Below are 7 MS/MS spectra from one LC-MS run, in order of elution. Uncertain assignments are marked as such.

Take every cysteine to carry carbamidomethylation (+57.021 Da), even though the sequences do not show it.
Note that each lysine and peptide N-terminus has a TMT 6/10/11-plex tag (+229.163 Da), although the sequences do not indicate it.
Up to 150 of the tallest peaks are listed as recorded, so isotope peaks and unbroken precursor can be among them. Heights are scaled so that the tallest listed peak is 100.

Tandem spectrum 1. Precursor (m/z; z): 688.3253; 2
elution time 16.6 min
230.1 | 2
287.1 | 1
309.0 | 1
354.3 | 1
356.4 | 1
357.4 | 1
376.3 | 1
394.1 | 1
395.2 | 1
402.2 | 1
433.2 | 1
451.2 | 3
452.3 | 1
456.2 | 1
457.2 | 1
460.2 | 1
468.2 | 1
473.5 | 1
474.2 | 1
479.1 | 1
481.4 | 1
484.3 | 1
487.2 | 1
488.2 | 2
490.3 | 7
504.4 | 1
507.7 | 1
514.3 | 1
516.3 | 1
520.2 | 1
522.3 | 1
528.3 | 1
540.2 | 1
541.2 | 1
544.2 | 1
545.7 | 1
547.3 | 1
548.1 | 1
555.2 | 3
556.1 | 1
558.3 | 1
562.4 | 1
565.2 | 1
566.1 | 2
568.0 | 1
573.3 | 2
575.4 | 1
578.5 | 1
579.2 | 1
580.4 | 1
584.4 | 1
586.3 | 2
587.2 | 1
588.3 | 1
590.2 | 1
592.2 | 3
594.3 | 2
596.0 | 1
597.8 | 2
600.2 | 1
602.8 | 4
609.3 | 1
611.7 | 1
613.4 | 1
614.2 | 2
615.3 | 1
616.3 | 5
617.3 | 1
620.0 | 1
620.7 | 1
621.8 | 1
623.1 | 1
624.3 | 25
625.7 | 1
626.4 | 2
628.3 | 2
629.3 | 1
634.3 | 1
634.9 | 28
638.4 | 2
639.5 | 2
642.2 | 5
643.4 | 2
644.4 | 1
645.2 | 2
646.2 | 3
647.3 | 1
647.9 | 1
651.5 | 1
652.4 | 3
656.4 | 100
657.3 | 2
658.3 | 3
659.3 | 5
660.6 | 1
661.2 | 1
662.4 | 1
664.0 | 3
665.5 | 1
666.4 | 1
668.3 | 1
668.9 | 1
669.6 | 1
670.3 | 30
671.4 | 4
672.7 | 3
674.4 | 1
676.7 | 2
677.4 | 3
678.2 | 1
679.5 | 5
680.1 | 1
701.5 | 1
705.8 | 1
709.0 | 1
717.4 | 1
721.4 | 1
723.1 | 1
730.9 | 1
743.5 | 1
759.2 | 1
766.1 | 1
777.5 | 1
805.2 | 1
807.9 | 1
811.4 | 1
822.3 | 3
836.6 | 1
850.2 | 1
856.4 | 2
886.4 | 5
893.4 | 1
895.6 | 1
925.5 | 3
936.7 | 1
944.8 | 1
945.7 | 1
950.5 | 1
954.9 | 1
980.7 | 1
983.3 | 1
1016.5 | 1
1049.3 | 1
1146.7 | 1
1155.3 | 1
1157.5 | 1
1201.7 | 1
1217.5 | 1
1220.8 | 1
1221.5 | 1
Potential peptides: unknown
Precursor neutral mass: 1374.636 Da

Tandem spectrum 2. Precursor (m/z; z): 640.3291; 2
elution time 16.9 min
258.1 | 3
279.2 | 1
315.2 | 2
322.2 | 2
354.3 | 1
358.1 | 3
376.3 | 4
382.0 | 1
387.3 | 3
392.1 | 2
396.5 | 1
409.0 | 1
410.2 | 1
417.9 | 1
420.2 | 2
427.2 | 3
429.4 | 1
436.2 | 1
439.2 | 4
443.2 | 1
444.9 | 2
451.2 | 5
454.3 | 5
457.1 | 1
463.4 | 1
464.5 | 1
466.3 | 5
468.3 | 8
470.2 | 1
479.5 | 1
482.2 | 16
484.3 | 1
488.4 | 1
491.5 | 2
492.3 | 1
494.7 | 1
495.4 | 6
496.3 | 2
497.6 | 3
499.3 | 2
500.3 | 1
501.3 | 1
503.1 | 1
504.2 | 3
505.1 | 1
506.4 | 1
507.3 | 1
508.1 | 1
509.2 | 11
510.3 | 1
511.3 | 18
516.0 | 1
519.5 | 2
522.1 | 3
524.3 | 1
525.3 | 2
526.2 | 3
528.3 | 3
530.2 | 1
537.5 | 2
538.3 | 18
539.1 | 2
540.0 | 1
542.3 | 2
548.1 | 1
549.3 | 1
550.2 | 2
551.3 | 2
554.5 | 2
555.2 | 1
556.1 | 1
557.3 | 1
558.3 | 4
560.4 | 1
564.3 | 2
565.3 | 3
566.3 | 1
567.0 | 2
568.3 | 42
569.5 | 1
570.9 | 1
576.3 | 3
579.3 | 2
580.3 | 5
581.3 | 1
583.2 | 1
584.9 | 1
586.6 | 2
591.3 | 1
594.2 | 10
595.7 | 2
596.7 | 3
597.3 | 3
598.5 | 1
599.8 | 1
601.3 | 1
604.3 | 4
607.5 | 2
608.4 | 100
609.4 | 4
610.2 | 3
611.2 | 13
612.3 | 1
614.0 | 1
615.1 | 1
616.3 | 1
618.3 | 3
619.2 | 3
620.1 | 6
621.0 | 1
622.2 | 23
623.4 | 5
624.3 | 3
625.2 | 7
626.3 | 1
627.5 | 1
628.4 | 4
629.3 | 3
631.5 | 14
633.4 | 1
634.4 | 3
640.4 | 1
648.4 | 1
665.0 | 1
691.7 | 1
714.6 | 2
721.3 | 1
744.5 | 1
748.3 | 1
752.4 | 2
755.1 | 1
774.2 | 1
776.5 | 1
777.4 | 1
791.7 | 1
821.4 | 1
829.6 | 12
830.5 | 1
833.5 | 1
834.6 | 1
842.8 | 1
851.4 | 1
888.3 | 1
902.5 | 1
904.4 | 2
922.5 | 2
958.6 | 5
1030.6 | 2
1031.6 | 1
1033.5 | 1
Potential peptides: {"QAVSVDEM[+15.9949]R": "50%"}
Precursor neutral mass: 1278.644 Da
Fragment annotation: 358.1 [b1] | 451.2 [y3] | 511.3 [b3-NH3] | 528.3 [b3] | 631.5 [parent-H2O^2+] | 714.6 [b5] | 829.6 [b6] | 830.5 [b6 13C] | 958.6 [b7]

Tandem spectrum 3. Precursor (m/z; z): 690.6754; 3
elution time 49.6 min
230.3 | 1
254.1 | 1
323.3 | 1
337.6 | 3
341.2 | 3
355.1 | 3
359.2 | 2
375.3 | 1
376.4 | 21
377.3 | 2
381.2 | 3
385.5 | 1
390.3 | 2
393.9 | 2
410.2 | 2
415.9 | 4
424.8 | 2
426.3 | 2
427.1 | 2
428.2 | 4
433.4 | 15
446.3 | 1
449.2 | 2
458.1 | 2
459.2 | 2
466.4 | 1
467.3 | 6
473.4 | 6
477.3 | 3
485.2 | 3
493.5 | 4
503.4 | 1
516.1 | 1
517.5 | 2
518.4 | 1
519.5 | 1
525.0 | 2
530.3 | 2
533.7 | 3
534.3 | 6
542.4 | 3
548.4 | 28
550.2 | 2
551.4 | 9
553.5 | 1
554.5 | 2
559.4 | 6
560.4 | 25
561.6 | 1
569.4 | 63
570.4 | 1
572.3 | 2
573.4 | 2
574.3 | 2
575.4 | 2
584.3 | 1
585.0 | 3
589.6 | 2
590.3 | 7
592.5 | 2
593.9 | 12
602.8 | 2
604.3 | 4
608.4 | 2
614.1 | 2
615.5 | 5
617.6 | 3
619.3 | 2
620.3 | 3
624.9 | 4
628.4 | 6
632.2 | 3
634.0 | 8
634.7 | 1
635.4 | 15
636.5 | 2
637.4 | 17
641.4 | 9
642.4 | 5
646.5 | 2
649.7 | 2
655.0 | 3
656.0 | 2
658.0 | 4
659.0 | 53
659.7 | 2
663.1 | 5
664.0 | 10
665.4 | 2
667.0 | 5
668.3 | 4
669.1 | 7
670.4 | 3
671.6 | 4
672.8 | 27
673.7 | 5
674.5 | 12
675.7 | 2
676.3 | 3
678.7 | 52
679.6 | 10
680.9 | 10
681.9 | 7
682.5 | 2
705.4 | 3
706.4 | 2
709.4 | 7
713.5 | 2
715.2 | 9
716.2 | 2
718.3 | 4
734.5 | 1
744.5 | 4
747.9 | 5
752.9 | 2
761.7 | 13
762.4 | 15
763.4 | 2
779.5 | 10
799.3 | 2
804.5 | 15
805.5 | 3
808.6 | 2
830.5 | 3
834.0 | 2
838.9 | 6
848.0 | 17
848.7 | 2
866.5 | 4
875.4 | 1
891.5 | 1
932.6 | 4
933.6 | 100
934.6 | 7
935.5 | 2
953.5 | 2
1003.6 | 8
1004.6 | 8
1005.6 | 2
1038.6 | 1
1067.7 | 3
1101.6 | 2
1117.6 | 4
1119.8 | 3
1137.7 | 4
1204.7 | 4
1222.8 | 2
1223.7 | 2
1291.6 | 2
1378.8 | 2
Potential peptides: no confident match
Precursor neutral mass: 2069.004 Da

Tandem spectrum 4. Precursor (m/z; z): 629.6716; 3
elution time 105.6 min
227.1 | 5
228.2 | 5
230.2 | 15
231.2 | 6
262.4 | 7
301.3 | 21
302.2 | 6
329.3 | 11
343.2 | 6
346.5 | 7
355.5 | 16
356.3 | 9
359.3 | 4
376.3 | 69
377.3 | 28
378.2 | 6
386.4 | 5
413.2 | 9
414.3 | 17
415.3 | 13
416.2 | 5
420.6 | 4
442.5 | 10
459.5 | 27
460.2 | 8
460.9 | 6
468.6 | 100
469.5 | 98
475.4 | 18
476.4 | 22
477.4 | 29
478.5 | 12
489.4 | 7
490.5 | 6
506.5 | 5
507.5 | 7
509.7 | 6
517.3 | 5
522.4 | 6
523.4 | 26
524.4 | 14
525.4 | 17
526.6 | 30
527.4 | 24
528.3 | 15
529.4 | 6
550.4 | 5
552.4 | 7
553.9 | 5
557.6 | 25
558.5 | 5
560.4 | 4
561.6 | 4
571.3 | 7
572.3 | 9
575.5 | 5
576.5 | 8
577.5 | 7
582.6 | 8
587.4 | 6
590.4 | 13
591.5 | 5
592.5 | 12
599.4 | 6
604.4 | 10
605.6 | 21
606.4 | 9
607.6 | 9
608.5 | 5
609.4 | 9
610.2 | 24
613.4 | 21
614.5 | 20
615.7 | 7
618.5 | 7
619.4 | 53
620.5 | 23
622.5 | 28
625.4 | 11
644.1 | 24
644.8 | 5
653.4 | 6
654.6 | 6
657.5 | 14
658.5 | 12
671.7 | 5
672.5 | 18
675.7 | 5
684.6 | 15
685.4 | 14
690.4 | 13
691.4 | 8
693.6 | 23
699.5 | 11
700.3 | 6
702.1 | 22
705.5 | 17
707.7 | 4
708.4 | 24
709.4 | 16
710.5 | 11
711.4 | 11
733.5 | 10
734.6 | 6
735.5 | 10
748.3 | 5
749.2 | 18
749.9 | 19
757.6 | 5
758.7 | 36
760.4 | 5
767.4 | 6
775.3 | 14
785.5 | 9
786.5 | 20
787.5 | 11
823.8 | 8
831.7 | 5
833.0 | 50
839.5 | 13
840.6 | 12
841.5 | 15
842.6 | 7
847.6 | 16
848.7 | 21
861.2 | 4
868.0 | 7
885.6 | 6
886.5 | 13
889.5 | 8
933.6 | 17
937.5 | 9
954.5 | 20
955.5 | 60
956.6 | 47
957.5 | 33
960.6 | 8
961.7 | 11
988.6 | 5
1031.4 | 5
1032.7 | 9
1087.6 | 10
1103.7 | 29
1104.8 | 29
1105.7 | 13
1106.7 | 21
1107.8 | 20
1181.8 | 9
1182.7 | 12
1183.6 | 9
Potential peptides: unknown
Precursor neutral mass: 1885.993 Da

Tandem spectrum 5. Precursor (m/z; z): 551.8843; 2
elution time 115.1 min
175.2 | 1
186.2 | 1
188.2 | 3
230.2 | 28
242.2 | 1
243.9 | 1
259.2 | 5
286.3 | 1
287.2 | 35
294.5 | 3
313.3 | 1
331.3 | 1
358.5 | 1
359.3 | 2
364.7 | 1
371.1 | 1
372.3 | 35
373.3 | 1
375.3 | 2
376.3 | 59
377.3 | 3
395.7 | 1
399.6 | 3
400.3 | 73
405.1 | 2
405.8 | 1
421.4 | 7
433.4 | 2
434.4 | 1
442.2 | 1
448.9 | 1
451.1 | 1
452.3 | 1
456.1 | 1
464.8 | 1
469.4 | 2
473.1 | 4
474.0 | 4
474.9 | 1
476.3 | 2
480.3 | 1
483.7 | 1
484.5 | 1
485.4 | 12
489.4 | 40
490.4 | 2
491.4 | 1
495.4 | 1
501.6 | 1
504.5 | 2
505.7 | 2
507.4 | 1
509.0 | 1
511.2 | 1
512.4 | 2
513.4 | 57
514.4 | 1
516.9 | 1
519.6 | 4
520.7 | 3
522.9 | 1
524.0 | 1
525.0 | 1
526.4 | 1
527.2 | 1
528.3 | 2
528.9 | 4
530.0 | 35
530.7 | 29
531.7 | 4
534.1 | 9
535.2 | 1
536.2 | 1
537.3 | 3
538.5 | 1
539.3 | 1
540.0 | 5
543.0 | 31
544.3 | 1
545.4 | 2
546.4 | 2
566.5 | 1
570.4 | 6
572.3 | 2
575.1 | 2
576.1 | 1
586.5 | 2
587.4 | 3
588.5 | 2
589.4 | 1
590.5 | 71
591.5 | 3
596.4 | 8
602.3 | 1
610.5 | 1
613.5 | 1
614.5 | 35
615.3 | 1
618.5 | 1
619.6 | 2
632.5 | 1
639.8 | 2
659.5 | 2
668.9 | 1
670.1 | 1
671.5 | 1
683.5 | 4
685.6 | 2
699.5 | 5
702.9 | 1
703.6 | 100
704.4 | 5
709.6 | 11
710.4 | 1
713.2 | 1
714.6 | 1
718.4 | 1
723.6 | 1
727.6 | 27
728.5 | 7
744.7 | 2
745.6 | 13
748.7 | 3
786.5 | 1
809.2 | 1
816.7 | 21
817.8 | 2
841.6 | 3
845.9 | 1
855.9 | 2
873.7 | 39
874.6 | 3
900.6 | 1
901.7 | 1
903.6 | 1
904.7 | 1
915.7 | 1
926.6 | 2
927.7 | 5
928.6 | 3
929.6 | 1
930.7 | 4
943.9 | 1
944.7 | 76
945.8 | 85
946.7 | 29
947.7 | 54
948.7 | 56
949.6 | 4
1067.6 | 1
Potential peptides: no peptide assigned
Precursor neutral mass: 1101.754 Da

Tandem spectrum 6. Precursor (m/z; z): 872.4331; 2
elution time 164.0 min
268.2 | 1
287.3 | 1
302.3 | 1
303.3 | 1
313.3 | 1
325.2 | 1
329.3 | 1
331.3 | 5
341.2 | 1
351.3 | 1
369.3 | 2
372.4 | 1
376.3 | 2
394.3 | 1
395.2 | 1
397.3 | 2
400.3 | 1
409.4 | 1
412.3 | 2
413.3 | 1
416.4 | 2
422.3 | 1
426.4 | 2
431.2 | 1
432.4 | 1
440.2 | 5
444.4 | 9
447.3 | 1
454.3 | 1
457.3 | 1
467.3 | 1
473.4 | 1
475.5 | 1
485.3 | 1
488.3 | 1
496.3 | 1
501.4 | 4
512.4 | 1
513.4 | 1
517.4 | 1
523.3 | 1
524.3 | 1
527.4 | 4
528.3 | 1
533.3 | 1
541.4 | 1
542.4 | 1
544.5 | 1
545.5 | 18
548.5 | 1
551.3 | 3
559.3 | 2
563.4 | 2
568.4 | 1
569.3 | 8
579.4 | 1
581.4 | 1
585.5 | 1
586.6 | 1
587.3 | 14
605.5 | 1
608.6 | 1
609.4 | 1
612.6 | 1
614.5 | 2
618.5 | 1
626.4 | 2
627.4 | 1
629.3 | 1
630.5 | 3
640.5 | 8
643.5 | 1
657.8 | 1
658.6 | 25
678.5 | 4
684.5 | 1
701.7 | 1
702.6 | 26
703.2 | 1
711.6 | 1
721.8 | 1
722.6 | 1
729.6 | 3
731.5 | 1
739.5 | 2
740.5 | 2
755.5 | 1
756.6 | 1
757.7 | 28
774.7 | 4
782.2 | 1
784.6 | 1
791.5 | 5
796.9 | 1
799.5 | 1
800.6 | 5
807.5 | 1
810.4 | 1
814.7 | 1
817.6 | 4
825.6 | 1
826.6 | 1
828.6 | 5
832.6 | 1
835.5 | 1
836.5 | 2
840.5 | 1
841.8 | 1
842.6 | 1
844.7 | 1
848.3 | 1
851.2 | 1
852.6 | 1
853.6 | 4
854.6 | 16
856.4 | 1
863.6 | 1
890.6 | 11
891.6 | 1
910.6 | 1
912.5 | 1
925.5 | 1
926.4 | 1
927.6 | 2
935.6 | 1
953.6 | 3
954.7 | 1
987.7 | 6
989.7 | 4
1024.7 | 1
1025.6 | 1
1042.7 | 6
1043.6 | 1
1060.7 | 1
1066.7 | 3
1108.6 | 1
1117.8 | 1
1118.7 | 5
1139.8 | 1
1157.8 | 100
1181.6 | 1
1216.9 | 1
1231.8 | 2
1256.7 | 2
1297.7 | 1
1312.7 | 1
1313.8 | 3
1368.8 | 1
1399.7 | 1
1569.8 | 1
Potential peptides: not identified
Precursor neutral mass: 1742.852 Da

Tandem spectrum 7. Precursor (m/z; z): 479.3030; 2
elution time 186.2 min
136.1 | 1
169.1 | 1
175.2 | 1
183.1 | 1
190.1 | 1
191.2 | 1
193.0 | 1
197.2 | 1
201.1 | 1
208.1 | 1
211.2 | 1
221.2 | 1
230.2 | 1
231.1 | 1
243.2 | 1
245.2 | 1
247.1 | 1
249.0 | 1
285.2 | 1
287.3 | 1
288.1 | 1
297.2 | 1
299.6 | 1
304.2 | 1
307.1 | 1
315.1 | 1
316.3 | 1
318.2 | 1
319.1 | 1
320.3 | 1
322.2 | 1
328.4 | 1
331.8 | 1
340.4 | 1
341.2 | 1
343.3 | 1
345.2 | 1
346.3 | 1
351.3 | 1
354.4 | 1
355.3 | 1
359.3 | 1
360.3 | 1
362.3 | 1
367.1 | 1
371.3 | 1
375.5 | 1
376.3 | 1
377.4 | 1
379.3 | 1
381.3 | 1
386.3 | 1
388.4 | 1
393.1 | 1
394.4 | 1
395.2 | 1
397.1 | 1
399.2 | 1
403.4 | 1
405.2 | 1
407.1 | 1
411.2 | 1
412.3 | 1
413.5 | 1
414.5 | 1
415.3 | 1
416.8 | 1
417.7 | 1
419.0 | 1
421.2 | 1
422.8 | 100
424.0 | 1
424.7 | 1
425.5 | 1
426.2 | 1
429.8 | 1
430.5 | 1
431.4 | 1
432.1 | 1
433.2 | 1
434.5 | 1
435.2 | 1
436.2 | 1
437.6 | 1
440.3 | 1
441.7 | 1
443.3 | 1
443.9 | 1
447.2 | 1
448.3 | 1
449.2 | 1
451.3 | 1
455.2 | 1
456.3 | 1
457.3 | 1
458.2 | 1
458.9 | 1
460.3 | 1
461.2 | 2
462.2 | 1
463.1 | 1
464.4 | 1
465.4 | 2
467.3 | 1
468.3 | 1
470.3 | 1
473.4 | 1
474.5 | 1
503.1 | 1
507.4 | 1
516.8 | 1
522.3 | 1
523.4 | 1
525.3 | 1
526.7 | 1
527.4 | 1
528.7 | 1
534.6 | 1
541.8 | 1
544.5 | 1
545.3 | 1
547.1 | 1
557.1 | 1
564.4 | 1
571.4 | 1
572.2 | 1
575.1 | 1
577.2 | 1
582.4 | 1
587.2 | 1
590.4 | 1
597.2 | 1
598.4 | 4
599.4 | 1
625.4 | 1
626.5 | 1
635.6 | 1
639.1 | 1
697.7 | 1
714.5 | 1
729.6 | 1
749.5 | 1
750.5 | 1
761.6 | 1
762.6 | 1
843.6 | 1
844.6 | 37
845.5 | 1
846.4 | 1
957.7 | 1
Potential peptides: unknown
Precursor neutral mass: 956.591 Da

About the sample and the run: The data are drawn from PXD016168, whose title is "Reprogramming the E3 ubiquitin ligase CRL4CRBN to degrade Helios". The biological material was derived from Homo sapiens. Experimental condition: run type: fraction series; strain: Jurkat; material: cells; health: T-cell acute lymphoblastic leukemia cell line; time: 4 hours; tmt channels: vehicle (DMSO) x3, ALV1 1 µM, ALV2 1 µM; fraction: 20. Digestion enzyme: trypsin. Fragment spectra were generated by CID and measured on Orbitrap Fusion Lumos. The fragment scans are low resolution (about ±0.5 m/z).